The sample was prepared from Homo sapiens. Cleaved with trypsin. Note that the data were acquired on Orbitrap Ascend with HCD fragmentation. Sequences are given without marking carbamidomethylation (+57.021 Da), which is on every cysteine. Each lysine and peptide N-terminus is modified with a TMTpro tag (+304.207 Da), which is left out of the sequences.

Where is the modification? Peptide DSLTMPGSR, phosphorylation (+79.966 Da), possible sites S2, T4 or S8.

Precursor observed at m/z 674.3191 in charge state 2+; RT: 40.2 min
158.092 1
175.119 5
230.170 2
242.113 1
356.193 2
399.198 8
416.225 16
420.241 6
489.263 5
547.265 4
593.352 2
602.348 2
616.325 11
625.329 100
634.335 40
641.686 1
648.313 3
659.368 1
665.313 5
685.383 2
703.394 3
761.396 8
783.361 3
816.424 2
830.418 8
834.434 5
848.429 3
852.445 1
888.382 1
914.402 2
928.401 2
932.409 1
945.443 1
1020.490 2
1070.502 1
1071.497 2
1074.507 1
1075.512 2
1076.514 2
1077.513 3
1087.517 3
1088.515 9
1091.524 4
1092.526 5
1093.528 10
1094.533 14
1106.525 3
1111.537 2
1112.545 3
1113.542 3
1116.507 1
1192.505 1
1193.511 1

For y6 at 648.313 and y7 at 761.396, S2 gives a match and placement on T4 gives none. Ion evidence (y4 at 416.225, y5 at 547.265 and y7 at 761.396) fits S2, not S8. site: S2 | peptide: DS(ph)LTMPGSR.

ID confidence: confident
Assignments:
  158.092 y1-NH3
  175.119 y1
  242.113 internal PGS
  399.198 y4-NH3
  416.225 y4
  420.241 b1
  489.263 b2-H3PO4
  547.265 y5
  602.348 b3-H3PO4
  625.329 parent-H3PO4^2
  648.313 y6
  665.313 parent-H2O^2
  703.394 b4-H3PO4
  761.396 y7
  783.361 b4-H2O
  830.418 y8-H3PO4
  834.434 b5-H3PO4
  914.402 b5-H2O
  928.401 y8
  932.409 b5